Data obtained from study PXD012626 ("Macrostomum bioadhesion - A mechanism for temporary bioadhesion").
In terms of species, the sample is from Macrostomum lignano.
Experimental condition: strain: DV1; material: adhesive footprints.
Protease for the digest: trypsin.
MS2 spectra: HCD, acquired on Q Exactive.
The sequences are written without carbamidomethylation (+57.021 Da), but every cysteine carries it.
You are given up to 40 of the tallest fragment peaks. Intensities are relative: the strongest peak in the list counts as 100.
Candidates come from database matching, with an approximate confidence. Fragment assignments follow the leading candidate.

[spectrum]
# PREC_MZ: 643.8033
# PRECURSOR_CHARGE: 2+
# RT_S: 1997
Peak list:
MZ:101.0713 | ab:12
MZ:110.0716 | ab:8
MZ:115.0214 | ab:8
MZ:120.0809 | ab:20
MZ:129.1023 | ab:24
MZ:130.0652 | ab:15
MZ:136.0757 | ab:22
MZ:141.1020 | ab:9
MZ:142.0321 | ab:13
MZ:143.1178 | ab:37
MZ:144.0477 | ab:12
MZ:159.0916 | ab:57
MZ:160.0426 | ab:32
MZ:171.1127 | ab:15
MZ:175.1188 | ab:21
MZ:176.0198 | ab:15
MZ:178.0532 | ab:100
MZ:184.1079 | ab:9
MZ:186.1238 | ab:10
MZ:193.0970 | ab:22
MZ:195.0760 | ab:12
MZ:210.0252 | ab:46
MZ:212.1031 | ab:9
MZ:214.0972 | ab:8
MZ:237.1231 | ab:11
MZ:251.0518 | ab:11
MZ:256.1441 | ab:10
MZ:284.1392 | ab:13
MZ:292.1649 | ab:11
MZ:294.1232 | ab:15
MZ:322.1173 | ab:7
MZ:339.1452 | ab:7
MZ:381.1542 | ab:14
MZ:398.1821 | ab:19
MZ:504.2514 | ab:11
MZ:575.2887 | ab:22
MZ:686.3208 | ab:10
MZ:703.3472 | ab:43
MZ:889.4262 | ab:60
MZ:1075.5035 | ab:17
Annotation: 175.1188 [y1 +R] | 504.2514 [y4 +NTN] | 575.2887 [y5 +A] | 703.3472 [y6 +Q] | 889.4262 [y7 +W] | 1075.5035 [y8 +W] | 212.1031 [b2 +NP] | 398.1821 [b3 +W] | 686.3208 [y6-NH3] | 195.0760 [b2-NH3] | 381.1542 [b3-NH3] | 184.1079 [a2] | 101.0713 [imm Q] | 159.0916 [imm W]
Likeliest peptide: NPWWQANTNR (99%)
Theoretical neutral mass: 1285.5952 Da
Share of listed intensity explained: 39%
Bonds covered: 6 of 9
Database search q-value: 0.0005
Order not shown by the fragments: N1-P2, N7-N9